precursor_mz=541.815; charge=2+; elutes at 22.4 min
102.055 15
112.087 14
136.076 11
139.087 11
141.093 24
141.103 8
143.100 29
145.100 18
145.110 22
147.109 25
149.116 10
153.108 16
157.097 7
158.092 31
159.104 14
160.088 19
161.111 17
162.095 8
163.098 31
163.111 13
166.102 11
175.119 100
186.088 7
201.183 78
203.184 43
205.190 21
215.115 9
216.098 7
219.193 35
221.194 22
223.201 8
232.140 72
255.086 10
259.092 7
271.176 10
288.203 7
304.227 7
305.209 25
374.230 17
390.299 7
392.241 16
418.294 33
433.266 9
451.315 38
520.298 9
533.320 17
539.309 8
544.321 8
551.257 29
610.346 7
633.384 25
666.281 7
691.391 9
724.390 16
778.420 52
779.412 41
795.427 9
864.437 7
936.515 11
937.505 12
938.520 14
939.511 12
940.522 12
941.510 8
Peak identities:
mz,ion
175.119,y1
158.092,y1-NH3
305.209,cleaved tag
724.390,b4
392.241,b1
112.087,immonium R-NH3
271.176,y2-NH3
691.391,y6
795.427,b5
539.309,b2
544.321,y5
610.346,b3
288.203,y2
Best candidate: [iTRAQ8plex]-SFANALR
Estimated confidence: high
Theoretical neutral mass: 1081.6187 Da
Backbone bonds with an ion: 6 of 6
Taxon: Microcystis aeruginosa
Measured neutral mass: 1081.615 Da
Residues whose order the peaks leave open: none

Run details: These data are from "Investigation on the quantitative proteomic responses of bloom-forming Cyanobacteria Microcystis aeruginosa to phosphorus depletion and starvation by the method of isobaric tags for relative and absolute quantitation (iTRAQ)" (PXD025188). Sample from Microcystis aeruginosa. Recorded for this sample: strain: FACHB-905; material: cells; medium: BG-11 with varied phosphorus; time: 7 days; mixed conditions: phosphorus 5.4 mg/L (2 replicates), 0.054 mg/L (3 replicates), 0 mg/L (3 replicates); fraction: SCX fraction 7. Cleavage enzyme: trypsin. The instrument in this experiment was Q Exactive HF; ions were fragmented by HCD.